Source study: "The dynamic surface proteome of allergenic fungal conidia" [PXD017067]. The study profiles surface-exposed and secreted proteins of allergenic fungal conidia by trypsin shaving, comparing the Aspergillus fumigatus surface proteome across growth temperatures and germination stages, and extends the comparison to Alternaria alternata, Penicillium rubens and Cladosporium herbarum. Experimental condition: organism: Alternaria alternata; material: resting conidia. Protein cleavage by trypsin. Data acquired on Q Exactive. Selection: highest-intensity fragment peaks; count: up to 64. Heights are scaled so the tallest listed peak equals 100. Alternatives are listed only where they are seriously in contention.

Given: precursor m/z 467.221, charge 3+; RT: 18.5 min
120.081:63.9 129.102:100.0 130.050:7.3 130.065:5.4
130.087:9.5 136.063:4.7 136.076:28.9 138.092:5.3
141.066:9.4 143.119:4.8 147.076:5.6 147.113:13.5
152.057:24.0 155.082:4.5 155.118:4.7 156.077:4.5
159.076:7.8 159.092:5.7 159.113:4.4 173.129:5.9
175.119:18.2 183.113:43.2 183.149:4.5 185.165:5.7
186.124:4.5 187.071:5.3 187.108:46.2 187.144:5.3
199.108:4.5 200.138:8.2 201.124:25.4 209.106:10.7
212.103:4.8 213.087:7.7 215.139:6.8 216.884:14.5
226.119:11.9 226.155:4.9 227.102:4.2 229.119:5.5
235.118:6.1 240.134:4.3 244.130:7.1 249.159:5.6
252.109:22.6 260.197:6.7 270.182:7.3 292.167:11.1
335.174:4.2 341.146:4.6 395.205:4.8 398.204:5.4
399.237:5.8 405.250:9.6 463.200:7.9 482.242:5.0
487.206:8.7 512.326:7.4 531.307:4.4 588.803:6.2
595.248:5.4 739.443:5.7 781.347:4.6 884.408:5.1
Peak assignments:
187.108	y2
395.205	y4
781.347	y8
229.119	b2
201.124	a2
120.081	imm F
Potential peptides:
#1 EVFDKDGDVAHPA | toss-up, 55%
#2 anything else | toss-up, 45%
Neutral mass: 1398.641 Da